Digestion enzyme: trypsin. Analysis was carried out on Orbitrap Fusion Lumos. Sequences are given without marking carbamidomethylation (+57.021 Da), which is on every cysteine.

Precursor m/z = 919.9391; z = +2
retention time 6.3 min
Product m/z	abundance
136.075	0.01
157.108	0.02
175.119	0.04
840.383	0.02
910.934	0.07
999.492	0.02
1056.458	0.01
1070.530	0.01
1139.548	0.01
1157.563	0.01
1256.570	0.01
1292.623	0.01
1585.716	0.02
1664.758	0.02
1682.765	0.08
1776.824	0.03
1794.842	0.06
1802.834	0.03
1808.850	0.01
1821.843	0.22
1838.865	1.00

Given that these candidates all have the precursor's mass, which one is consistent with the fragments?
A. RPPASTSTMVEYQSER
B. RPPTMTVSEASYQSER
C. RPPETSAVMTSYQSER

RPPTMTVSEASYQSER, option B. Count the b and y ions that match: 5 for A, 10 for B and 6 for C.

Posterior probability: 0.99
Ion assignments:
* 175.119 = y1
* 840.383 = y7
* 1056.458 = y9
* 1256.570 = y11
* 1585.716 = y14
* 1682.765 = y15
* 999.492 = b9
* 1070.530 = b10
* 1157.563 = b11
* 1664.758 = b15
* 157.108 = y1-H2O
* 1139.548 = b11-H2O
* 910.934 = parent-H2O 2+
* 1838.865 = parent
* 136.075 = immonium Y